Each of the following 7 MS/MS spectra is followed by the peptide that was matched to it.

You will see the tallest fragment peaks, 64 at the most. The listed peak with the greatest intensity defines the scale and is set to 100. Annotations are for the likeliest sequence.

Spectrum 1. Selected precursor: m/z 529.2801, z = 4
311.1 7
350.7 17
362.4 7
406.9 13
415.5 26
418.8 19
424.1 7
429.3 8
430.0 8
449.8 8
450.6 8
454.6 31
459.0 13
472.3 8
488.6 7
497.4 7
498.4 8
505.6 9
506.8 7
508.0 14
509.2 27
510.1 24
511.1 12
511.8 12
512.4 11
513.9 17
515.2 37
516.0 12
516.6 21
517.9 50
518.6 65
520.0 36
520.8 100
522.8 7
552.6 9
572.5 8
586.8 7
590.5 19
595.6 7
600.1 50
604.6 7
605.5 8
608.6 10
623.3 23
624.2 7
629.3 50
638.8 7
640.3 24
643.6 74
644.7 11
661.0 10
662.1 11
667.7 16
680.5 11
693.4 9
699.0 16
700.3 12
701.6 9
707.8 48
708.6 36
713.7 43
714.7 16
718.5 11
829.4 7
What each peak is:
  643.6 y11^2+
  518.6 y9^2+
  629.3 y16^3+
  600.1 y10^2+
  707.8 y12^2+
  515.2 y13^3+
  454.6 y8^2+
  415.5 b7^2+
  350.7 b6^2+
  362.4 y6^2+
  604.6 b10^2+
  829.4 b7
Ranking:
#1 NDKTLQESYQALQGHLLR [0.99]
Monoisotopic mass: 2113.0916 Da
Matched intensity: 34%
Bond coverage: 8 of 17
Precursor neutral mass: 2113.091 Da

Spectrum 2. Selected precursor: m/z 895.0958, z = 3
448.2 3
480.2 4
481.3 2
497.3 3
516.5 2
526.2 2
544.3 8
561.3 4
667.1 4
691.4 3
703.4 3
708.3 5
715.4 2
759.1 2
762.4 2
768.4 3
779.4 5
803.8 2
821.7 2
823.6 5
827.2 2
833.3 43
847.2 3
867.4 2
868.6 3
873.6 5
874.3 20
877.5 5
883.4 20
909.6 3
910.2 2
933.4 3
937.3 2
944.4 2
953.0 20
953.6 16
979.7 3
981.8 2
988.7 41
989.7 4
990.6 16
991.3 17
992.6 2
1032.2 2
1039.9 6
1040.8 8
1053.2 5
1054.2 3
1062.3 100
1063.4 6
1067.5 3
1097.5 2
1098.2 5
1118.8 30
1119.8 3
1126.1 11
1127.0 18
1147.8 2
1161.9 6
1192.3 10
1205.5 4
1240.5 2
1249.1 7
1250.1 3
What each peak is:
  1062.3 y21^2+
  833.3 y24^3+
  988.7 y20^2+
  1118.8 y22^2+
  953.0 y19^2+
  874.3 y17^2+
  1192.3 y23^2+
  1249.1 y24^2+
  823.6 y16^2+
  779.4 b7
  708.3 b6
  561.3 b5
  768.4 y8
  448.2 b4
  1147.8 y11
Ranking:
#1 GENM(ox)IFASATEALNAYESGAATLHAK [0.99]
Monoisotopic mass: 2682.2595 Da
Matched intensity: 55%
Bond coverage: 10 of 25
Precursor neutral mass: 2682.266 Da

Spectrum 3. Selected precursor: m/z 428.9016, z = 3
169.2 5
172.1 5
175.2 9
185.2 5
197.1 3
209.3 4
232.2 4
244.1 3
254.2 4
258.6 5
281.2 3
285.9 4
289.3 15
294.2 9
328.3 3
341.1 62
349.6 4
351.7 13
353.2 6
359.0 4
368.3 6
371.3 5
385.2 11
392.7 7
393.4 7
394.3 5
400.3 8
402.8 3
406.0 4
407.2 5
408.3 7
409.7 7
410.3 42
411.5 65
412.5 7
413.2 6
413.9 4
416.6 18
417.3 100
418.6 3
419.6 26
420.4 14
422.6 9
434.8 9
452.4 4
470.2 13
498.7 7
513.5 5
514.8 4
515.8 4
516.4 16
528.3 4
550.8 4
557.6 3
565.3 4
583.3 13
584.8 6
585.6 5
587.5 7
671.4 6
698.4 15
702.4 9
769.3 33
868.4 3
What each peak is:
  417.3 y3
  341.1 b7-H2O^2+
  769.3 b8
  516.4 y4
  289.3 y2
  698.4 b7
  583.3 b6
  351.7 y6^2+
  470.2 b5
  385.2 b8^2+
  702.4 y6
  175.2 y1
  294.2 y5^2+
  434.8 b9^2+
  400.3 y3-NH3
  408.3 y7^2+
  587.5 y5
  353.2 b4-H2O
  371.3 b4
  185.2 b2
  550.8 y10^2+
Ranking:
#1 LAGEVLDAVQNR [0.99]
Monoisotopic mass: 1283.6834 Da
Matched intensity: 51%
Bond coverage: 9 of 11
Precursor neutral mass: 1283.683 Da

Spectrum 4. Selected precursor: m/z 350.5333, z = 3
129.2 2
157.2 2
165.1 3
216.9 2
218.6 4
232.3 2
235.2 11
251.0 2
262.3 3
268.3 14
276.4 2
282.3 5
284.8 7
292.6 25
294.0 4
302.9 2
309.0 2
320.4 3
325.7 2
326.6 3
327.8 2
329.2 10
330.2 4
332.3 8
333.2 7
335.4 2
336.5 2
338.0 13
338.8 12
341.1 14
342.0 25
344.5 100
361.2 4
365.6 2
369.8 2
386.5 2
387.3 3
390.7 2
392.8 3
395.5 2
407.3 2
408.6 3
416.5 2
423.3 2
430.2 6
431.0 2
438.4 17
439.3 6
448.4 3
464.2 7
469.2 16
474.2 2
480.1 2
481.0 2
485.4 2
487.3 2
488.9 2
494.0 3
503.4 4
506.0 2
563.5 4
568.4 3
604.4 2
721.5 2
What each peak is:
  344.5 prec-H2O^3+
  438.4 b10^2+ or y9-H2O^2+
  469.2 y5-H2O
  235.2 y5-H2O^2+
  329.2 y3
  464.2 b5
  430.2 y4
  282.3 b6^2+
  361.2 b8^2+
  129.2 a2
  431.0 y4 M+1
Ranking:
#1 GVHAVVGTPGR [0.99]
Monoisotopic mass: 1048.5778 Da
Matched intensity: 43%
Bond coverage: 4 of 10
Precursor neutral mass: 1048.578 Da

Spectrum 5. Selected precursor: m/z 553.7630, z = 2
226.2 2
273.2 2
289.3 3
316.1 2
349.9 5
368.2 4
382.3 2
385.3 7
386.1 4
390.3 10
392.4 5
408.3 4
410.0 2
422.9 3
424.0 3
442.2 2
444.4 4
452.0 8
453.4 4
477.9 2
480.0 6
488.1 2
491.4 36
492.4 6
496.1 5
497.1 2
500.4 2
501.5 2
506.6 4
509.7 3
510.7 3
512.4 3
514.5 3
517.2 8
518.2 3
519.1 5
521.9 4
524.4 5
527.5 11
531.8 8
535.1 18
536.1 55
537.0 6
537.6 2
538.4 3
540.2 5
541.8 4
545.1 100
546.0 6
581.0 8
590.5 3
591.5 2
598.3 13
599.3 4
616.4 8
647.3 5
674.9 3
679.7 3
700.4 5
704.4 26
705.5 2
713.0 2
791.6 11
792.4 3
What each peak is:
  545.1 prec-H2O^2+
  491.4 y4
  704.4 y7
  598.3 b8-H2O
  791.6 y8
  390.3 y3
  517.2 b7
  616.4 b8
  385.3 b5-H2O
  492.4 y4 M+1
  700.4 b9-NH3
  518.2 b7 M+1
  792.4 y8 M+1
  289.3 y2
  590.5 y5
  442.2 b6-H2O
  705.5 y7 M+1
Ranking:
#1 GGSNSGGVTTNR [0.99]
Monoisotopic mass: 1105.5112 Da
Matched intensity: 49%
Bond coverage: 6 of 11
Precursor neutral mass: 1105.511 Da

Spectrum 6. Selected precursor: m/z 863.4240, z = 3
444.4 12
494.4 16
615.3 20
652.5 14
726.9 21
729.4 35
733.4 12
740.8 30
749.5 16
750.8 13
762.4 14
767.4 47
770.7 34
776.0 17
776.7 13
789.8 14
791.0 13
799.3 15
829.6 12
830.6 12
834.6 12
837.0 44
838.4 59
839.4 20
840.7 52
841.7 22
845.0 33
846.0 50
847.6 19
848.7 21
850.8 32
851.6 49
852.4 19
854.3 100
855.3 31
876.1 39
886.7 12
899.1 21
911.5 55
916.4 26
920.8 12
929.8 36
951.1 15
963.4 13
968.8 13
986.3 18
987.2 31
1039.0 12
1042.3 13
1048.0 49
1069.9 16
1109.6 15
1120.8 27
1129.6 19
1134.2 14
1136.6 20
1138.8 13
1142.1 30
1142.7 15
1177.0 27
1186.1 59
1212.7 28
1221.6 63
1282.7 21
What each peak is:
  1221.6 b23^2+
  1186.1 b22^2+
  838.4 y8
  911.5 b17^2+
  1048.0 b20^2+
  767.4 y7
  837.0 y16^2+
  876.1 b16^2+
  1212.7 b23-H2O^2+
  1177.0 b22-H2O^2+
  916.4 b8
  726.9 b13^2+
  839.4 y8 M+1
  1136.6 y11
  1129.6 b21^2+
  986.3 b9-NH3
  494.4 y4
  799.3 b7-H2O
  652.5 y6
  762.4 b14^2+
  1039.0 b20-H2O^2+
  886.7 y17^2+
Ranking:
#1 TWSLNSQVSTSNFANLADGTYIAK [0.90]
Monoisotopic mass: 2587.2554 Da
Matched intensity: 40%
Bond coverage: 11 of 23
Precursor neutral mass: 2587.250 Da

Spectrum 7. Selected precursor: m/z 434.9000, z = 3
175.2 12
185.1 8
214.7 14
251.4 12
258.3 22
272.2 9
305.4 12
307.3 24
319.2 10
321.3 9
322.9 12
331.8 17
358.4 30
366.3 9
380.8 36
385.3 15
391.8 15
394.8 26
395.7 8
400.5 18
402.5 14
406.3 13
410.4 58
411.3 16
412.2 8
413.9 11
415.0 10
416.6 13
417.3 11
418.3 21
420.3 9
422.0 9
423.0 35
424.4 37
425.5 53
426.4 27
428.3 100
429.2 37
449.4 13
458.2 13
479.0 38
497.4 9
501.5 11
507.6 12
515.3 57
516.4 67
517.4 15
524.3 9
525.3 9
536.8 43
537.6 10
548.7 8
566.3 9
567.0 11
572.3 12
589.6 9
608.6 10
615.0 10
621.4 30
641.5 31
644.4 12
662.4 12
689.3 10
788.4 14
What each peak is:
  428.3 y4
  515.3 y5
  429.2 y4 M+1
  641.5 b6
  394.8 b7^2+
  331.8 y6^2+
  788.4 b7
  662.4 y6
  321.3 b6^2+
  185.1 a2
Ranking:
#1 VLHSGFFSPSPK [0.90]
Monoisotopic mass: 1301.6768 Da
Matched intensity: 24%
Bond coverage: 3 of 11
Precursor neutral mass: 1301.678 Da

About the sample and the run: Species in the dataset: Bathymodiolus thermophilus and Bathymodiolus azoricus. Peptides were generated by digestion with trypsin. MS2 resolution: low (0.5 m/z tolerance).